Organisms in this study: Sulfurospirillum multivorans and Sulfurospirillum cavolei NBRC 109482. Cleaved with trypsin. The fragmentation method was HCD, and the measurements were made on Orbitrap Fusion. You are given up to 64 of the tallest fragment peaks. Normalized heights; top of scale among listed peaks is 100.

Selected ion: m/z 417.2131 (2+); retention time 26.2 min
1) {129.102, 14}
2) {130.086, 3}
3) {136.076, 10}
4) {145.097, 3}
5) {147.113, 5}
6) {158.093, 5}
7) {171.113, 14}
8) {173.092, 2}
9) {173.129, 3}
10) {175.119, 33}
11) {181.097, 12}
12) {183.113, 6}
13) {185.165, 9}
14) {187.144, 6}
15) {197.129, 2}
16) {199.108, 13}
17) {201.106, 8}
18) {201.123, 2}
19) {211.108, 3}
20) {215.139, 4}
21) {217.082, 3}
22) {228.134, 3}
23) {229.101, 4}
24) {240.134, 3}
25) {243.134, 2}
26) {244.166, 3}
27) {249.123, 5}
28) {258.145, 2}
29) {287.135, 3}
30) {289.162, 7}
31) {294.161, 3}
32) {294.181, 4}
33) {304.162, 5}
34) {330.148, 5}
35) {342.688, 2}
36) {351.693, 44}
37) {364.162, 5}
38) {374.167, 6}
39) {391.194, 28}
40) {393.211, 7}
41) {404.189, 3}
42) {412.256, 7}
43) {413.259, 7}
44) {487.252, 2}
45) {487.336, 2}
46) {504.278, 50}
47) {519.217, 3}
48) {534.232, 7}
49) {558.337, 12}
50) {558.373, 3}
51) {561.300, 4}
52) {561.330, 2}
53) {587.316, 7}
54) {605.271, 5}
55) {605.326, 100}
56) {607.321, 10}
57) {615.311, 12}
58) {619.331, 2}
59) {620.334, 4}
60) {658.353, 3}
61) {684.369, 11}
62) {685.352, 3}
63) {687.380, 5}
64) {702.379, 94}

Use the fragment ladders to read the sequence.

Given a precursor m/z of 417.2131 and a charge of 2+, the neutral mass equals 832.412 Da.

The y ions, taken from the C-terminus, build up from water plus a proton (19.018):
y1 175.119: +156.101 = R
y2 304.162: +129.043 = E
y3 391.194: +87.032 = S
y4 504.278: +113.084 = L/I
y5 605.326: +101.048 = T
y6 702.379: +97.053 = P
Intact peptide (MH+) less the final y ion: 131.04 = M

From the N-terminus, the b series, with one proton (1.007) as its origin:
b2 229.101: +228.094 = a gap that may be D + L/I, or E + V, or M + P, or N + N (this step gives no order)
b3 330.148: +101.047 = T

The peptide that matches is MPTLSER, with a calculated mass of 832.411 Da. Telling L from I takes more than these masses.

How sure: confident, 99%
Fragment annotation: y1-17 at 158.093, internal-PT-28 at 171.113, internal-LS-28 at 173.129, y1 at 175.119, internal-PT-18 at 181.097, internal-LS-18 at 183.113, internal-TL-28 at 187.144, internal-TL-18 at 197.129, internal-PT at 199.108, a2 at 201.106, internal-LS at 201.123, internal-TL at 215.139, internal-SE at 217.082, b2 at 229.101, y2-17 at 287.135, y5-18^2 at 294.161, y2 at 304.162, b3 at 330.148, y6-18^2 at 342.688, y6^2 at 351.693, y3-17 at 374.167, y3 at 391.194, y4-17 at 487.252, y4 at 504.278, y5-18 at 587.316, y5 at 605.326, y6-18 at 684.369, y6-17 at 685.352, y6 at 702.379